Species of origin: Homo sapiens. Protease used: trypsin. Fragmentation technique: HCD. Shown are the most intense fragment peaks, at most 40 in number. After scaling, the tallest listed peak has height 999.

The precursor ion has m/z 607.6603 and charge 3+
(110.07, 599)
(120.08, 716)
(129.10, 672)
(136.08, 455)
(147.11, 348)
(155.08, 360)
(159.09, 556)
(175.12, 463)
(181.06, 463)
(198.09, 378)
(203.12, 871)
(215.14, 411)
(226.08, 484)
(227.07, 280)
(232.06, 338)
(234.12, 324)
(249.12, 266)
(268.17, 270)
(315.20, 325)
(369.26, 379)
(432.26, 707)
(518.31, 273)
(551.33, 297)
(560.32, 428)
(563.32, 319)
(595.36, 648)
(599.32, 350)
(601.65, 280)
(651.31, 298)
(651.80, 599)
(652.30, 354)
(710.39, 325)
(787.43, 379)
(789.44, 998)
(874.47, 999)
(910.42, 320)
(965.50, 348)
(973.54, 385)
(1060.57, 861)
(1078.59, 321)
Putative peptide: Q(+0.98)NPGILHSVSGGLQSAVR, 60%; or QN(+0.98)PGILHSVSGGLQSAVR, 40%
Protein: Proto-oncogene Wnt-1 (WNT1, P04628); Position in protein: 74-91; Taxon: Homo sapiens; Observed mass: 1819.959 Da
Interpreted peaks, taking the likeliest candidate: y_1 175.12, y_4 432.26, y_5 560.32, y_8 787.43, y_9 874.47, y_10 973.54, y_11 1060.57, y_12++ 599.32, y_16++ 789.44, b_2-H2O 226.08, b_2-NH3 227.07, prec-H2O+++ 601.65, internal-PGI 268.17, internal-PGILH 518.31, imm(H) 110.07